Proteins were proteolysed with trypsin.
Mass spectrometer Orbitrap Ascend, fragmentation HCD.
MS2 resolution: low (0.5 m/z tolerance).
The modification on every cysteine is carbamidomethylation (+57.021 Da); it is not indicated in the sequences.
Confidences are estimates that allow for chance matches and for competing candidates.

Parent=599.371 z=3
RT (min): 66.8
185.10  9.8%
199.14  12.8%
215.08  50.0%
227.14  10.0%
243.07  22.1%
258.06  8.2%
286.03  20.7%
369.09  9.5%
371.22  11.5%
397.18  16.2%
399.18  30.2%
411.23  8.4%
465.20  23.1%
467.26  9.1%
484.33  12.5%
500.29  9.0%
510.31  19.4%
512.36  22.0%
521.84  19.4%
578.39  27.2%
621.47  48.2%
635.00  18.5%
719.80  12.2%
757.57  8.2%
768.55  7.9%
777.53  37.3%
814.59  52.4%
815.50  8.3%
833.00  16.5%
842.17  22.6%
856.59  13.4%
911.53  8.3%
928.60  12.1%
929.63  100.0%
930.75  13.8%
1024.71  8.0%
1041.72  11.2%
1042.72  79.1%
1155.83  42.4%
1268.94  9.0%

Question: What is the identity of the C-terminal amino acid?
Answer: Arginine (R).

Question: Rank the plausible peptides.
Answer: LR(+10)QIIQR(+10)GGILITER(+10) (probable, 95%)

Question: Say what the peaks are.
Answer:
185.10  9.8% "y_1"
199.14  12.8% "unknown"
215.08  50.0% "unknown"
227.14  10.0% "unknown"
243.07  22.1% "unknown"
258.06  8.2% "unknown"
286.03  20.7% "unknown"
369.09  9.5% "unknown"
371.22  11.5% "unknown"
397.18  16.2% "y_3-H2O or y_7-H2O 2+"
399.18  30.2% "unknown"
411.23  8.4% "unknown"
465.20  23.1% "b_7 2+"
467.26  9.1% "unknown"
484.33  12.5% "b_8-H2O 2+"
500.29  9.0% "unknown"
510.31  19.4% "y_4-H2O"
512.36  22.0% "unknown"
521.84  19.4% "b_9 2+"
578.39  27.2% "b_10 2+"
621.47  48.2% "unknown"
635.00  18.5% "b_11 2+"
719.80  12.2% "unknown"
757.57  8.2% "unknown"
768.55  7.9% "unknown"
777.53  37.3% "unknown"
814.59  52.4% "unknown"
815.50  8.3% "unknown"
833.00  16.5% "unknown"
842.17  22.6% "y_14 2+"
856.59  13.4% "unknown"
911.53  8.3% "unknown"
928.60  12.1% "b_7"
929.63  100.0% "unknown"
930.75  13.8% "unknown"
1024.71  8.0% "b_9-H2O"
1041.72  11.2% "unknown"
1042.72  79.1% "b_9"
1155.83  42.4% "b_10"
1268.94  9.0% "b_11"

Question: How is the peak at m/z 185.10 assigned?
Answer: Identity of m/z 185.10: y_1 - the last residue (R), charge 1+.

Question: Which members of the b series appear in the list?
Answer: b7, b9, b10 and b11.